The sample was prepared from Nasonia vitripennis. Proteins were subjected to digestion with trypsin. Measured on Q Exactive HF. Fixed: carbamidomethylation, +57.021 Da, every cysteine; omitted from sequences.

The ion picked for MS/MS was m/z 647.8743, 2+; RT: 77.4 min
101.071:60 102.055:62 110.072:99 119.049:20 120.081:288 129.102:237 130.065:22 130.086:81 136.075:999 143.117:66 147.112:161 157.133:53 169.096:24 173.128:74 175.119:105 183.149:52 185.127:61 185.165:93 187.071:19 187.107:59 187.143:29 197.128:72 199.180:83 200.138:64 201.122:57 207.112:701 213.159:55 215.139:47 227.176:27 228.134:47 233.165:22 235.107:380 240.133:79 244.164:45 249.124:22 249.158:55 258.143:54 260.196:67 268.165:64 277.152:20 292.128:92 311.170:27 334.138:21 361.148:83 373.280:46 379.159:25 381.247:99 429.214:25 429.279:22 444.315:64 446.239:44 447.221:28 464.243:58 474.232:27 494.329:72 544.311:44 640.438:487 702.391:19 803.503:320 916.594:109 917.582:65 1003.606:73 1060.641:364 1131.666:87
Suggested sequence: YAGSLYPVALLK [99%]
Elemental formula: C63H99N13O16
Precursor mass error: +0.6 ppm
Cleavages seen: 10 of 11
Taxon: Nasonia vitripennis
Residues whose order the peaks leave open: P7-V8
What each peak is: 129.10: y1-H2O; 130.09: y1-NH3; 136.08: imm. Y; 147.11: y1; 157.13: int AL-CO; 173.13: int SL-CO; 185.13: int AL; 197.13: int PV; 199.18: int LL-CO; 201.12: int SL; 207.11: a2; 227.18: int LL; 235.11: b2; 240.13: int GSL-H2O; 249.16: int LY-CO; 258.14: int GSL; 260.20: y2; 268.17: int PVA; 277.15: int LY; 292.13: b3; 361.15: b4-H2O; 373.28: y3; 379.16: b4; 381.25: int PVAL; 444.32: y4; 474.23: b5-H2O; 494.33: int PVALL; 640.44: y6; 803.50: y7; 916.59: y8; 1003.61: y9; 1060.64: y10; 1131.67: y11